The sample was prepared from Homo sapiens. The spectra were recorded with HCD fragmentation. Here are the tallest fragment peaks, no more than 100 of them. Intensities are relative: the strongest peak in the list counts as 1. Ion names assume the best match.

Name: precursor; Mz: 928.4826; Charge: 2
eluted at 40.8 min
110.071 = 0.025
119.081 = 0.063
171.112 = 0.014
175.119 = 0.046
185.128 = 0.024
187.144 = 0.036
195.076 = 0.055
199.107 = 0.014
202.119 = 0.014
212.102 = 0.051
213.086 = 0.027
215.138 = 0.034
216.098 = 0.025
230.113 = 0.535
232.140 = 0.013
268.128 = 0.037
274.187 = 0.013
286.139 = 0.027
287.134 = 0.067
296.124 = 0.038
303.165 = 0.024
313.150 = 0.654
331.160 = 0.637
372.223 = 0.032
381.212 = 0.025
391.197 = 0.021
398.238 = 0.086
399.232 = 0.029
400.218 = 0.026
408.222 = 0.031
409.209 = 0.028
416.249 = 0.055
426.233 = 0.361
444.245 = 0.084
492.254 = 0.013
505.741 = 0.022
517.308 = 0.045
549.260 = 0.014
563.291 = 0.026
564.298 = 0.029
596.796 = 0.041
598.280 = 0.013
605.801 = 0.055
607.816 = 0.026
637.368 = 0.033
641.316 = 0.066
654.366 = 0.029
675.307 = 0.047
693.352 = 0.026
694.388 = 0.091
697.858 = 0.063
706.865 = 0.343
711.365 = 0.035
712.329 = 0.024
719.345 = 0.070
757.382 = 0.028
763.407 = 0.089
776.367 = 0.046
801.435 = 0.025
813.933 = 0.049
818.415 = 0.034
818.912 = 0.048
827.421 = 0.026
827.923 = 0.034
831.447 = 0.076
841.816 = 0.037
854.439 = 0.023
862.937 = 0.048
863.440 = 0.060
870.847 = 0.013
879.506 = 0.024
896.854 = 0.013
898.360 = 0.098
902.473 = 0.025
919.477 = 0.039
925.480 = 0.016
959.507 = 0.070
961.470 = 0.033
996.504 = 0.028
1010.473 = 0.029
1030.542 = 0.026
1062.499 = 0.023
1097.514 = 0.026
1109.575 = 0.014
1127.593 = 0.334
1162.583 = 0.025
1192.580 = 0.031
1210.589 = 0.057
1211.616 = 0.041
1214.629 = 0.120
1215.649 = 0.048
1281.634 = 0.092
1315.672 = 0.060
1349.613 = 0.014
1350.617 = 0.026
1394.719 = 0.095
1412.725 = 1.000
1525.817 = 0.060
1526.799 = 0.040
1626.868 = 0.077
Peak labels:
  637.37 y6
  694.39 y7
  831.45 y8
  902.47 y9
  959.51 y10
  1030.54 y11
  1127.59 y12
  564.30 y12++
  1214.63 y13
  607.82 y13++
  1315.67 y14
  1412.73 y15
  706.87 y15++
  1525.82 y16
  763.41 y16++
  1626.87 y17
  813.93 y17++
  230.11 b2
  331.16 b3
  444.25 b4
  1162.58 b12
  827.42 b17++
  862.94 b18++
  185.13 y2-H2O
  1109.58 y12-H2O
  1394.72 y15-H2O
  697.86 y15-H2O++
  212.10 b2-H2O
  213.09 b2-NH3
  313.15 b3-H2O
  426.23 b4-H2O
  711.37 b7-H2O
  818.42 b17-H2O++
  818.91 b17-NH3++
  202.12 a2
  303.17 a3
  416.25 a4
  919.48 precursor-H2O++
  171.11 internal PT-CO
  187.14 internal TL-CO
  199.11 internal PT
  215.14 internal TL
  268.13 internal PTS-H2O
  286.14 internal PTS
  110.07 Imm-H
  827.92 b17++ isotope
  863.44 b18++ isotope
Best hit: TQTLPTSPAGAHGPHSLAL
Certainty: confident
Not ruled out: nothing close
Modified residues: none
Calculated monoisotopic mass: 1854.9588 Da
Error: -4.4 ppm
Share of listed intensity explained: 75%
Bonds covered: 14 of 18
Protein's organism: Homo sapiens
Neutral mass: 1854.951 Da